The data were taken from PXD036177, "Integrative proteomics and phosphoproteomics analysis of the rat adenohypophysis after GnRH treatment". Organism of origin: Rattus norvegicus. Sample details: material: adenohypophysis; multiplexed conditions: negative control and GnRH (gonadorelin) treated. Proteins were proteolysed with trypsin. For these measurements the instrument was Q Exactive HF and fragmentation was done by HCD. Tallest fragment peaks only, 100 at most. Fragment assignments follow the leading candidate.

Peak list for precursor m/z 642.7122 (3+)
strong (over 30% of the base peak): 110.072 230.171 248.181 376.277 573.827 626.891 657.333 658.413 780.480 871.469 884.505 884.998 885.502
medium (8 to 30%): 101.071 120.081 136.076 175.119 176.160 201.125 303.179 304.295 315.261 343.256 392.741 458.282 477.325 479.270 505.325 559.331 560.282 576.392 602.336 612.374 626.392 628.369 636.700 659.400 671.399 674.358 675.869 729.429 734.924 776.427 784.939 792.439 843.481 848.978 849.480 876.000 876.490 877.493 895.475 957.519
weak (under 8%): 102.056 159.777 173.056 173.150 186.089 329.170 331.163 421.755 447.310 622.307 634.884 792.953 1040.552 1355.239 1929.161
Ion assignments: 376.28 -> y(1) +K(+229.16); 477.33 -> y(2) +T; 576.39 -> y(3) +V; 780.48 -> y(5) +GF; 626.89 -> y(7)^2 +K(+229.16)D; 734.92 -> y(9)^2 +TD; 792.44 -> y(10)^2 +D; 343.26 -> b(1) +(+229.16)-I; 458.28 -> b(2) +D; 559.33 -> b(3) +T; 674.36 -> b(4) +D; 573.83 -> b(6)^2 +K(+229.16)D; 602.34 -> b(7)^2 +G; 675.87 -> b(8)^2 +F; 877.49 -> y(6)-H2O; 315.26 -> a(1); 636.70 -> parent-H2O^3; 120.08 -> imm F; 230.17 -> whole tag
Best hit: (+229.16)-IDTDK(+229.16)DGFVTK(+229.16) [0.99]
Mods: a TMT 6/10/11-plex tag on the N-terminus, a TMT 6/10/11-plex tag on K5 and a TMT 6/10/11-plex tag on K11
Error: +3.6 ppm
Share of listed intensity explained: 38%
Bonds covered: 9 of 10
Likely interfering peptide: (+229.16)-SELVANNVTLPAGEQR, 3+, precursor 643.02. Ions: 175.12 -> y(1); 303.18 -> y(2); 560.28 -> y(5); 657.33 -> y(6); 843.48 -> b(6); 871.47 -> y(8); 957.52 -> b(7)